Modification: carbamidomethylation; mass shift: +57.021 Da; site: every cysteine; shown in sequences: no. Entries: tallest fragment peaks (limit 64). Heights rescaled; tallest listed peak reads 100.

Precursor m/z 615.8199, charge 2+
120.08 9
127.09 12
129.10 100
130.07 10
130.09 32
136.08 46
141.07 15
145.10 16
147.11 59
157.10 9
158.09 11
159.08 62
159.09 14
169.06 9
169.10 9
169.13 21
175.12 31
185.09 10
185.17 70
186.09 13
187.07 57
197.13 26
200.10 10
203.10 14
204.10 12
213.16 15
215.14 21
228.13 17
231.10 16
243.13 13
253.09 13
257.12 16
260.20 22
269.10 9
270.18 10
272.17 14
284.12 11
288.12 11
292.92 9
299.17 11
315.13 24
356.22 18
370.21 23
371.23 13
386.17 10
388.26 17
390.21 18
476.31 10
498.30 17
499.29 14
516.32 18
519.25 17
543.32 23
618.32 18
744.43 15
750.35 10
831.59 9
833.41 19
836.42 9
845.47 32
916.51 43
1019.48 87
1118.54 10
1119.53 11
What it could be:
* DAQATEVQQLK	99%
PTMs: none | Formula: C51H87N15O20 | Monoisotopic mass: 1229.6252 Da | Share of listed intensity explained: 41% | Residues whose order the peaks leave open: D1-A2, E6-V7
Ions assigned:
120.08 9 ?
127.09 12 ?
129.10 100 y1-H2O
130.07 10 ?
130.09 32 y1-NH3
136.08 46 ?
141.07 15 ?
145.10 16 ?
147.11 59 y1
157.10 9 ?
158.09 11 ?
159.08 62 a2
159.09 14 ?
169.06 9 b2-H2O
169.10 9 ?
169.13 21 ?
175.12 31 ?
185.09 10 ?
185.17 70 ?
186.09 13 ?
187.07 57 b2
197.13 26 ?
200.10 10 ?
203.10 14 ?
204.10 12 ?
213.16 15 ?
215.14 21 ?
228.13 17 ?
231.10 16 ?
243.13 13 ?
253.09 13 ?
257.12 16 ?
260.20 22 y2
269.10 9 ?
270.18 10 ?
272.17 14 ?
284.12 11 ?
288.12 11 ?
292.92 9 ?
299.17 11 ?
315.13 24 b3
356.22 18 ?
370.21 23 internal QQL
371.23 13 y3-NH3
386.17 10 b4
388.26 17 y3
390.21 18 ?
476.31 10 ?
498.30 17 y4-H2O
499.29 14 y4-NH3
516.32 18 y4
519.25 17 ?
543.32 23 ?
618.32 18 ?
744.43 15 y6
750.35 10 ?
831.59 9 ?
833.41 19 ?
836.42 9 ?
845.47 32 y7
916.51 43 y8
1019.48 87 ?
1118.54 10 ?
1119.53 11 ?

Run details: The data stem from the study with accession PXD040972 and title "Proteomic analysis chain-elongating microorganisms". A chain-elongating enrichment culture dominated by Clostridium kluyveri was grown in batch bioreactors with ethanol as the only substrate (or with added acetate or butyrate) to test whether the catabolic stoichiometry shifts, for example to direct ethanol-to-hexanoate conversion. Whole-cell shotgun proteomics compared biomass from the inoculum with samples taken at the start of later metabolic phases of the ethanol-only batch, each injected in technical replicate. Sample details: organism: Clostridium kluyveri-dominated enrichment culture; material: cell pellet; medium: mineral medium. Digestion protease: trypsin. The spectra come from Q Exactive, and fragmentation was by HCD.